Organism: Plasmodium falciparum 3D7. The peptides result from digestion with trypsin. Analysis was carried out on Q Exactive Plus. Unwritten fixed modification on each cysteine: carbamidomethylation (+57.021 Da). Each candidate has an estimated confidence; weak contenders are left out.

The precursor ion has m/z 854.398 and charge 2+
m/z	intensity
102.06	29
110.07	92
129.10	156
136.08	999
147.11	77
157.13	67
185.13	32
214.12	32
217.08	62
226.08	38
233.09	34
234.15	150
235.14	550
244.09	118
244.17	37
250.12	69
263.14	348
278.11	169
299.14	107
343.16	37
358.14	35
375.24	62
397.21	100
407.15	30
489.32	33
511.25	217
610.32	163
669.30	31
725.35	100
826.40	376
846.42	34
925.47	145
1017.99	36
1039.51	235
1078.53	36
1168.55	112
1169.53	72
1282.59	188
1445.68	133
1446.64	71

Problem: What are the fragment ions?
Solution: {"147.11": "y1+ +K", "234.15": "y2+ +S", "397.21": "y3+ +Y", "511.25": "y4+ +N", "610.32": "y5+ +V", "725.35": "y6+ +D", "826.40": "y7+ +T", "925.47": "y8+ +V", "1039.51": "y9+ +N", "1168.55": "y10+ +E", "1282.59": "y11+ +N", "1445.68": "y12+ +Y", "263.14": "b2+ +VY", "669.30": "b5+ +YNE", "129.10": "y1-H2O+", "235.14": "a2+", "214.12": "int(NV)", "217.08": "int(TD)", "226.08": "int(NE-H2O)", "244.09": "int(NE)", "250.12": "int(YN-CO)", "278.11": "int(YN)", "343.16": "int(ENV)", "358.14": "int(NEN)", "407.15": "int(YNE)", "102.06": "immonium E", "136.08": "immonium Y"}

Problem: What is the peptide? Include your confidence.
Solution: VYYNENVTDVNYSK
How sure: firm, 99%

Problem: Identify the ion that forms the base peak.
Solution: Ion immonium Y is the peak at m/z 136.08: the immonium ion of tyrosine.

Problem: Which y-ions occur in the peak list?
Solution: y1, y2, y3, y4, y5, y6, y7, y8, y9, y10, y11 and y12.

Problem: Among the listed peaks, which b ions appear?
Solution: b2 and b5.